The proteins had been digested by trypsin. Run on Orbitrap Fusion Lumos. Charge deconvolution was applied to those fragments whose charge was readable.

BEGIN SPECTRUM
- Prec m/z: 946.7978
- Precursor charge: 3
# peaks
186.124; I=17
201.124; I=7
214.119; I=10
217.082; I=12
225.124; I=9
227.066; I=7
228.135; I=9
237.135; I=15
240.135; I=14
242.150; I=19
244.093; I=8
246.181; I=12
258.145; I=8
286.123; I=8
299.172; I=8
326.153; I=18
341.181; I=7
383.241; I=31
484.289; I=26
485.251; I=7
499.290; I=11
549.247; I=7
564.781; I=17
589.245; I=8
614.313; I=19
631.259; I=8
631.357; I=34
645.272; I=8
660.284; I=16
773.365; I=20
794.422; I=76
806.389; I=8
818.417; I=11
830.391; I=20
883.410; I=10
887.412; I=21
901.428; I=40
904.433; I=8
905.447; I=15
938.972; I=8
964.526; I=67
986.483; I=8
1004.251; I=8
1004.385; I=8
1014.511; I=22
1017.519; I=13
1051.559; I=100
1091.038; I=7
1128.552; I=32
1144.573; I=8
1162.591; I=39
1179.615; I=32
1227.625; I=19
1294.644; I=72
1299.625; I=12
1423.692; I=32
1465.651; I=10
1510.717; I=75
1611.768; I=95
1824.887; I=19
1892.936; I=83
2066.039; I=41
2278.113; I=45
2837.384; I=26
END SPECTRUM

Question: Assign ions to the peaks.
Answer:
- y2, 246.181
- y3, 383.241
- y4, 484.289
- y5, 631.357
- y6, 794.422
- y8, 964.526
- y9, 1051.559
- y10, 1179.615
- y11, 1294.644
- y12, 1423.692
- y13, 1510.717
- y14, 1611.768
- y14(2+), 806.389
- y16, 1824.887
- b2, 242.150
- b4, 499.290
- b5, 614.313
- b7, 830.391
- b8, 901.428
- b9, 1014.511
- b10, 1128.552
- b10(2+), 564.781
- b11, 1227.625
- y10-NH3, 1162.591
- y16-NH3(2+), 904.433
- b2-NH3, 225.124
- b8-H2O, 883.410
- internal NV-CO, 186.124
- internal VT, 201.124
- internal NV, 214.119
- internal DT, 217.082
- internal LN, 228.135
- internal HV, 237.135
- internal KE-H2O, 240.135
- internal DQ, 244.093
- internal KE, 258.145
- internal ALN, 299.172
- internal FTHV, 485.251
- internal YFTH, 549.247

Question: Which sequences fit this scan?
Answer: LQKEDTDALNVTSEDQSGIYFTHVK
Reliability: 99%

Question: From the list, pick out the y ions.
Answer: y2, y3, y4, y5, y6, y8, y9, y10, y11, y12, y13, y14 and y16.

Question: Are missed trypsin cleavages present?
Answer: Yes, 1; the enzyme did not cut after K3.

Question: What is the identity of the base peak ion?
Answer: m/z 1051.559: y9, the last 9 residues (SGIYFTHVK), charge 1+.

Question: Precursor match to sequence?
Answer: Theoretical m/z = 946.7979, thus error = -0.1 ppm.